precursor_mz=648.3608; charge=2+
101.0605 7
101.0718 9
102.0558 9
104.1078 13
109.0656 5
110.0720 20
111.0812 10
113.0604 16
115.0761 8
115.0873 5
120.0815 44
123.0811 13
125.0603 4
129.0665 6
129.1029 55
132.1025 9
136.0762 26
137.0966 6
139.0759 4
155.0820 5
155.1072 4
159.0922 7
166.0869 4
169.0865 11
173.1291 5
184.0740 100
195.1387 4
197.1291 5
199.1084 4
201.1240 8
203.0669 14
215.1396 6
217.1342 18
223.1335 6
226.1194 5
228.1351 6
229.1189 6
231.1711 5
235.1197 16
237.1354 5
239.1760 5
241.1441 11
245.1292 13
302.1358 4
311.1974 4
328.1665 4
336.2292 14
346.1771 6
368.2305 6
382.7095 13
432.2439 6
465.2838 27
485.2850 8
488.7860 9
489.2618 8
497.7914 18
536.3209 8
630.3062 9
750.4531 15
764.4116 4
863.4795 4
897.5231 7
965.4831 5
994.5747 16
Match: SDVPFTLAPHVL
Reliability: 99%
Modifications: none | Calculated mass: 1294.6921 Da | Precursor mass error: +11.5 ppm | Explained intensity: 29% | Bonds covered: 9 of 11 | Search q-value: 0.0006 | Order taken from the database: S1-D2, T6-L7
Assigned peaks: y1 (132.10), y2 (231.17), y3 (368.23), y4 (465.28), y5 (536.32), y7 (750.45), y8 (897.52), y9 (994.57), y9++ (497.79), b2 (203.07), b3 (302.14), y9-H2O++ (488.79), internal PFT-H2O (328.17), internal PFT (346.18), imm. H (110.07), imm. F (120.08)

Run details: Sample: Mus musculus. Recorded for this sample: material: brain; strain: C57BL/KS; genotype: Lepr db/+; health: lean control; time: age 15 weeks. No digest: the peptides were measured without adding a protease. Fragmentation | HCD.